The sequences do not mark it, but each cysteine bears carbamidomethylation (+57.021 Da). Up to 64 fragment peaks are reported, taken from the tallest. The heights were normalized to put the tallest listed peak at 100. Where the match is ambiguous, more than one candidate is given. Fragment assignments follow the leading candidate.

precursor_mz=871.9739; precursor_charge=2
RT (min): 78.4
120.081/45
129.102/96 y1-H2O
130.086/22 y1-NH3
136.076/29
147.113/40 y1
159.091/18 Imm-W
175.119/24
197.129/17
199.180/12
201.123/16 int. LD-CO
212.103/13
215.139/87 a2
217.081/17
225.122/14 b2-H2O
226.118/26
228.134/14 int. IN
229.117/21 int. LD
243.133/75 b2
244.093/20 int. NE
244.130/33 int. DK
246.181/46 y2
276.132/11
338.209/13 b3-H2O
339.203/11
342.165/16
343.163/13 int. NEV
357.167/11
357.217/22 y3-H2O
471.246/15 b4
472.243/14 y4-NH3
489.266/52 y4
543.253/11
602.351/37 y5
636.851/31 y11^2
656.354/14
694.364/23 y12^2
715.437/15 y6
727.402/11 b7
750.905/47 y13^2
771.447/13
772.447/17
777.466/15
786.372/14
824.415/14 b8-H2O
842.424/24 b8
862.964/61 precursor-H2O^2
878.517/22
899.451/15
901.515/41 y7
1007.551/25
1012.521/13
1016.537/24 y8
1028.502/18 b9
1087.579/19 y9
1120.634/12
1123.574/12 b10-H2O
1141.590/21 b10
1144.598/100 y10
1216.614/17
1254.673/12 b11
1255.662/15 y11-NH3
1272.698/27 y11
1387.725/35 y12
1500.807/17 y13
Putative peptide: EILDKGADWIINEVK 99%
PTMs: none
Matched intensity: 75%
Cleavages seen: 12 of 14
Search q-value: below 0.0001
Protein: NADH dehydrogenase [ubiquinone] flavoprotein 1, mitochondrial (100122492, A0A7M6UM57)
Location: 77-91
Observed mass: 1741.933 Da

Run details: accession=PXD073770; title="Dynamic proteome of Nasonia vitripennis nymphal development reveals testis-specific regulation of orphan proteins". The sample derives from Nasonia vitripennis. Proteolysis was carried out with trypsin. Instrument | Q Exactive HF.